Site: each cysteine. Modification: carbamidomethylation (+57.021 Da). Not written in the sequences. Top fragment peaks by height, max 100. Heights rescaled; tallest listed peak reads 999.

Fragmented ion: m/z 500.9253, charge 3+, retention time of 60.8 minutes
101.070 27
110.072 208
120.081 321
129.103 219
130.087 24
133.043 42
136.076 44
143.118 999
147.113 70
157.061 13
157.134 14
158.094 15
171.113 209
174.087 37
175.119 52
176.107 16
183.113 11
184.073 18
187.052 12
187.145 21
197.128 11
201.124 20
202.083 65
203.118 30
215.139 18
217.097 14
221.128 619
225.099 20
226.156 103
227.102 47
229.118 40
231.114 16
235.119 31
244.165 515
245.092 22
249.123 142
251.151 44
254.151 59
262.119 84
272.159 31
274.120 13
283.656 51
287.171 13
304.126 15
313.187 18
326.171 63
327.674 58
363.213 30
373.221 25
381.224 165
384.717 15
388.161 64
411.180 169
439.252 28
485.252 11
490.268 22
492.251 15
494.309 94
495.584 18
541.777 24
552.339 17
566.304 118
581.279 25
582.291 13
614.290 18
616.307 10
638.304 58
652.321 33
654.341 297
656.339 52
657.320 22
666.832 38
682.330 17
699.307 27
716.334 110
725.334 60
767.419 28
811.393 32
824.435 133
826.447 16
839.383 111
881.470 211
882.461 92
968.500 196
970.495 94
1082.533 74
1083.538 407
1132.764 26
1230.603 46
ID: GLTFNSGGLCLHPK
Est. probability: 99%
Could also be: none close
Monoisotopic mass: 1499.7555 Da
Protein: Cytosol aminopeptidase (S-Lap8, Q7K5K9)
Residues: 297-310
Measured neutral mass: 1499.754 Da
Residues whose order the peaks leave open: G1-L2
Interpreted peaks: 110.072 is H immonium, 120.081 is F immonium, 129.103 is y(1)-H2O, 130.087 is y(1)-NH3, 133.043 is C(cam) immonium, 143.118 is a(2), 147.113 is y(1), 171.113 is b(2), 174.087 is NS-CO internal, 184.073 is NS-H2O internal, 187.145 is LT-CO internal, 197.128 is LT-H2O internal, 202.083 is NS internal, 215.139 is LT internal, 221.128 is TF-CO internal, 226.156 is y(2)-H2O, 231.114 is TF-H2O internal, 235.119 is HP internal, 244.165 is y(2), 249.123 is TF internal, 251.151 is LH internal, 254.151 is b(3)-H2O, 262.119 is FN internal, 272.159 is b(3), 274.120 is LC internal, 327.674 is y(5)^2, 363.213 is y(3)-H2O, 381.224 is y(3), 411.180 is CLH internal, 494.309 is y(4), 541.777 is y(10)^2, 654.341 is y(5), 657.320 is y(12)-NH3^2, 716.334 is b(8)-H2O, 767.419 is y(6), 824.435 is y(7), 881.470 is y(8), 968.500 is y(9), 1082.533 is y(10)

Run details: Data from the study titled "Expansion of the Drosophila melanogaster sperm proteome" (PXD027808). Sample from Drosophila melanogaster. Sample details: strain: w1118; material: sperm from seminal vesicles; time: 7 days old; medium: cornmeal medium. Protein cleavage by trypsin. Acquisition was done on Q Exactive.